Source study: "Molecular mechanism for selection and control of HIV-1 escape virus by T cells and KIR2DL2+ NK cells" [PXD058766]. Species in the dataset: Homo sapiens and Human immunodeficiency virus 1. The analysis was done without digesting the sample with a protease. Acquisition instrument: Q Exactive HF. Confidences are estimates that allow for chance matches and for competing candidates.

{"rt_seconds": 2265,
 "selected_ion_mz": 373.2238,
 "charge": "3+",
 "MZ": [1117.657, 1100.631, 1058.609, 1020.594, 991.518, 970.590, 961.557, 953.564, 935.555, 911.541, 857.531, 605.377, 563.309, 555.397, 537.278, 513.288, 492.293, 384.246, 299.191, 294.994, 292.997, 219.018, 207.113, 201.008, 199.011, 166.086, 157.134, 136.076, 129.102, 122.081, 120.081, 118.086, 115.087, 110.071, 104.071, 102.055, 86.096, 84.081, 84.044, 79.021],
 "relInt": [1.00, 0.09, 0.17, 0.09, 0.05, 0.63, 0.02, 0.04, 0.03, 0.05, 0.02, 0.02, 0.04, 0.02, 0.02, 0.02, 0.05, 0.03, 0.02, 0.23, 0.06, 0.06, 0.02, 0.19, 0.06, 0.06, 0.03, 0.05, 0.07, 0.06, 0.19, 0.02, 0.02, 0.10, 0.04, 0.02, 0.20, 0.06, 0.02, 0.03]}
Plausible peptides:
1) RAREILRGF - almost certain, 99%
Molecular formula: C49H84N18O12
Precursor mass error: -1.8 ppm
Protein match: Retinal rod rhodopsin-sensitive cGMP 3',5'-cyclic phosphodiesterase subunit delta (PDE6D, O43924)
Protein positions: 7-15
What each peak is:
immonium E-H2O: 84.044
immonium L/I: 86.096
immonium E: 102.055
immonium F: 120.081
y1: 166.086
b3: 384.246
y4: 492.293
b4: 513.288
y5: 605.377
b8-NH3: 935.555
y8: 961.557
precursor: 1117.657